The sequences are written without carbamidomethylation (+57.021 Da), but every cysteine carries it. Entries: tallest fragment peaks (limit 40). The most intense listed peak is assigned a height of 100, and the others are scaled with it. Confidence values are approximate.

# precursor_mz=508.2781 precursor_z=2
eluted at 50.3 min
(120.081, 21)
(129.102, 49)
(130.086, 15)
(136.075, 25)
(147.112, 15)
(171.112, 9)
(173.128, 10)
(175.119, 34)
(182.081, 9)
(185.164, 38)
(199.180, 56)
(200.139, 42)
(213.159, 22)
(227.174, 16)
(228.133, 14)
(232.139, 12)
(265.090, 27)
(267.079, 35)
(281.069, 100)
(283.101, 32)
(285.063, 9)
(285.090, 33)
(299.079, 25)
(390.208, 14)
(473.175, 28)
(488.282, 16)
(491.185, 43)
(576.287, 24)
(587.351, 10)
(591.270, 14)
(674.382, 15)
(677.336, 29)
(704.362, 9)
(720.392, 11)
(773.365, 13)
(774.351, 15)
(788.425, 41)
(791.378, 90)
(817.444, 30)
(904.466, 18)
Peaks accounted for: 175.12 y(1) | 488.28 y(4) | 587.35 y(5) | 674.38 y(6) | 788.43 y(7) | 228.13 b(2) | 200.14 a(2)
What it could be:
1. NLNSVLAER: confident, 99%
Monoisotopic mass: 1014.5458 Da
Precursor mass error: -4.1 ppm
Backbone bonds with an ion: 5 of 8
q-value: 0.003
Source protein: Inhibitor of nuclear factor kappa-B kinase subunit beta (IKBKB, O14920)
Taxon: Homo sapiens

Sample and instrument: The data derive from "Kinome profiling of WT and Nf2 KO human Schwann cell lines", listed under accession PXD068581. Organism of origin: Homo sapiens. Protein cleavage by trypsin. Instrument: Q Exactive HF, HCD.